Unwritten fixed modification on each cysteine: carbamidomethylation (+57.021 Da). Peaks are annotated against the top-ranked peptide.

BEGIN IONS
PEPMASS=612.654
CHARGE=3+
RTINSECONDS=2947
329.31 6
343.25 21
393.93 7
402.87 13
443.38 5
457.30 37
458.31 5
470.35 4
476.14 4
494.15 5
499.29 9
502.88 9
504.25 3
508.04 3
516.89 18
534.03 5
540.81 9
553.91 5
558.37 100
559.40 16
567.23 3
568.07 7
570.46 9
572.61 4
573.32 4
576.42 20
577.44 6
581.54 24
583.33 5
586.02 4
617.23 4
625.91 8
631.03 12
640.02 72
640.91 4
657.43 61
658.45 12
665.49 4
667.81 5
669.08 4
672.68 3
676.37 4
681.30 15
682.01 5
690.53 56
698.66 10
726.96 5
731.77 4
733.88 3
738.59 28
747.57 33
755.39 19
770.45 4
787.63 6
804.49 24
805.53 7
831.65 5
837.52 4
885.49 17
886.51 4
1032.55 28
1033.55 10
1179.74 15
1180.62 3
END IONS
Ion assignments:
ion	m/z
y3	343.25
y4	457.30
y5	558.37
y6	657.43
y6 2+	329.31
y7	804.49
y7 2+	402.87
y9 2+	534.03
b4	499.29
b7	770.45
b8	885.49
b8 2+	443.38
b9	1032.55
b9 2+	516.89
b10	1179.74
b11 2+	640.02
b12 2+	690.53
b13 2+	747.57
b10-H2O 2+	581.54
b11-H2O 2+	631.03
b12-H2O 2+	681.30
b13-H2O 2+	738.59
a5	570.46
y4 13C	458.31
y5 13C	559.40
y6 13C	658.45
y7 13C	805.53
b8 13C	886.51
b9 13C	1033.55
b10 13C	1180.62
Interpretation: RTQIVGDDFFVTNPAR
Conf.: very strong
Mods: none; Matched intensity: 77%; Backbone bonds with an ion: 8 of 15; From protein: phosphopyruvate hydratase (eno29, Q9LEK6); Position in protein: 367-382; Precursor neutral mass: 1834.940 Da; Order taken from the database: R1-I4, V5-D7, P14-R16

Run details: Organism of origin: Euglena gracilis. The sample: strain: Z1; medium: Hutner's medium; material: flagellar fraction. Proteins were digested with trypsin. Instrument: LTQ Orbitrap Velos, CID. Expect fragment mass errors of up to 0.5 m/z.